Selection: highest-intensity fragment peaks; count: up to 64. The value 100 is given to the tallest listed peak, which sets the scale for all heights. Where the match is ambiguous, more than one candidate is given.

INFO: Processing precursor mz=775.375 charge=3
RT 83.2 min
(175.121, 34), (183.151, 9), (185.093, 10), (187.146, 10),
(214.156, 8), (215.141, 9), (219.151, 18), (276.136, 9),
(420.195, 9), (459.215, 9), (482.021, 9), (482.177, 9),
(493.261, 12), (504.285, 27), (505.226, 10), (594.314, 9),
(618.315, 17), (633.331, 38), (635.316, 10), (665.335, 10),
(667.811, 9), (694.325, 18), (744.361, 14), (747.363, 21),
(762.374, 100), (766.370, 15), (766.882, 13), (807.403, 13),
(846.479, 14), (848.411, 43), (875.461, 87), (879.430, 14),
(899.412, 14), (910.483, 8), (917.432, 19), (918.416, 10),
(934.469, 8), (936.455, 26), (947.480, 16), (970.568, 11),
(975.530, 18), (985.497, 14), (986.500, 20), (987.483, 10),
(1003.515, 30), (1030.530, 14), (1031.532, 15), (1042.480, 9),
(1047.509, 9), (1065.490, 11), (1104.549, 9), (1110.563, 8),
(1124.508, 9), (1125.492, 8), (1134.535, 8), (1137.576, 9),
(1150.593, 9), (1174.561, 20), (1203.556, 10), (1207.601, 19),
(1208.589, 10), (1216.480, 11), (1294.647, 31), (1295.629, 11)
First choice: VFDKYM[Dioxidation]TISGFQIEETIDR
Estimated confidence: likely
Other contenders: n/a
Precursor neutral mass: 2323.103 Da
Peak labels: 175.121 [y1], 187.146 [internal TI-28], 215.141 [internal TI], 219.151 [a2], 276.136 [internal FQ], 420.195 [internal SGFQ], 459.215 [b7(2+)], 493.261 [y8-18(2+)], 504.285 [y4], 633.331 [y5], 744.361 [y6-18], 762.374 [y6], 875.461 [y7], 899.412 [b7-18], 917.432 [b7], 985.497 [y8-18], 986.500 [y8-17], 1003.515 [y8], 1150.593 [y9], 1174.561 [b10], 1207.601 [y10], 1294.647 [y11]

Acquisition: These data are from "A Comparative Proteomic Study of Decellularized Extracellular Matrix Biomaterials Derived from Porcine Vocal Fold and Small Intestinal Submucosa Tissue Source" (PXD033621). The sample comes from Sus scrofa. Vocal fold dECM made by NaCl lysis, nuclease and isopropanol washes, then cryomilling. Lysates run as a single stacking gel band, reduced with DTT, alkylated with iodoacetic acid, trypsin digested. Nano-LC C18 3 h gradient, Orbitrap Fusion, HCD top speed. Conditions of this sample: material: small intestinal submucosa; treatment: decellularized (commercial). The protease here was trypsin. The mass spectrometer was Orbitrap Fusion.